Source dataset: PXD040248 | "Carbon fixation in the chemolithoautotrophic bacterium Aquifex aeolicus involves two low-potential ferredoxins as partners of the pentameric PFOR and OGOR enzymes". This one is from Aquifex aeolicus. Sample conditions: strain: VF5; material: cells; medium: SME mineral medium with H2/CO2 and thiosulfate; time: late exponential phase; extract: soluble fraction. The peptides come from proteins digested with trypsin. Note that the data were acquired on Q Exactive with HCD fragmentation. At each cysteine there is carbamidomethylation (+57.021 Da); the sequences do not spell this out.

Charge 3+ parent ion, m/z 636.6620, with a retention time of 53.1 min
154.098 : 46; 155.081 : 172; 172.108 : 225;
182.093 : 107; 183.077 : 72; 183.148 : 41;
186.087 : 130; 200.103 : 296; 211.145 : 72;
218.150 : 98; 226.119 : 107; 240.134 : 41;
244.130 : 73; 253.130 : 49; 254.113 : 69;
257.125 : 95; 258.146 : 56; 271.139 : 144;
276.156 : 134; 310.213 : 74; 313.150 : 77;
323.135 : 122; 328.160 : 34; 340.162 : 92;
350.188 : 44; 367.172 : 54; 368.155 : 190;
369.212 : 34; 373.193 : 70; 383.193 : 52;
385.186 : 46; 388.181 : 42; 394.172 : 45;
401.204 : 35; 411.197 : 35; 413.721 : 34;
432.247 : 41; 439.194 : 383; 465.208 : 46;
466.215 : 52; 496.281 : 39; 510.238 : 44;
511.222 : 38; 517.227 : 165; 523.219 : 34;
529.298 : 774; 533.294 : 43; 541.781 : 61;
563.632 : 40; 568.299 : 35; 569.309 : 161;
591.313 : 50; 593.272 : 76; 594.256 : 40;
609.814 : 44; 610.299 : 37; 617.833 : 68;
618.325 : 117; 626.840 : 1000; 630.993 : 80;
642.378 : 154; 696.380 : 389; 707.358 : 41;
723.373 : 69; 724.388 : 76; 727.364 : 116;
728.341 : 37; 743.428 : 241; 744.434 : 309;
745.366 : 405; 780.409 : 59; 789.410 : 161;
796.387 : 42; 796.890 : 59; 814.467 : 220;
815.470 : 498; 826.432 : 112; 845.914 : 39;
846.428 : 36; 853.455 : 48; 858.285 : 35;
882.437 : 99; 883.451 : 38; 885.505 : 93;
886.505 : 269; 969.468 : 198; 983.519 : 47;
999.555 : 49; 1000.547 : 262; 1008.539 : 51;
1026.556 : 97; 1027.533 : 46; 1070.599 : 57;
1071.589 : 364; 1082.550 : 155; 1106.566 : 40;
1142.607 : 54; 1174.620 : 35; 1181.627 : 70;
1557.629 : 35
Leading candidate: SDKGEPIVISHPDSEVAK
Match probability: 99%
PTMs: none | Formula: C82H134N22O30 | Mass error: +0.3 ppm | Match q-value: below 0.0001 | Species: Aquifex aeolicus | Precursor neutral mass: 1906.964 Da
Annotated peaks: y2 at 218.150; y5 at 533.294; y7 at 745.366; y7(2+) at 373.193; y8 at 882.437; y9 at 969.468; y10 at 1082.550; y10(2+) at 541.781; y11 at 1181.627; y11(2+) at 591.313; y13(2+) at 696.380; y15(2+) at 789.410; y16(2+) at 853.455; y16(3+) at 569.309; b4 at 388.181; b5 at 517.227; b7 at 727.364; b8 at 826.432; b8(2+) at 413.721; b10 at 1026.556; b15(2+) at 796.387; b16(2+) at 845.914; y5-H2O(2+) at 258.146; y7-NH3 at 728.341; y15-H2O(2+) at 780.409; b3-H2O at 313.150; b10-H2O at 1008.539; precursor-NH3(3+) at 630.993; internal PIV at 310.213; b15(2+) M+1 at 796.890
Probable co-eluting peptide: QAANAATLPGVEK, charge 2, m/z 635.34; its peaks: b2 at 200.103; b3 at 271.139; y2 at 276.156; b4 at 385.186; y4 at 432.247; y5 at 529.298; y7 at 743.428; y8 at 814.467; y9 at 885.505; y10 at 999.555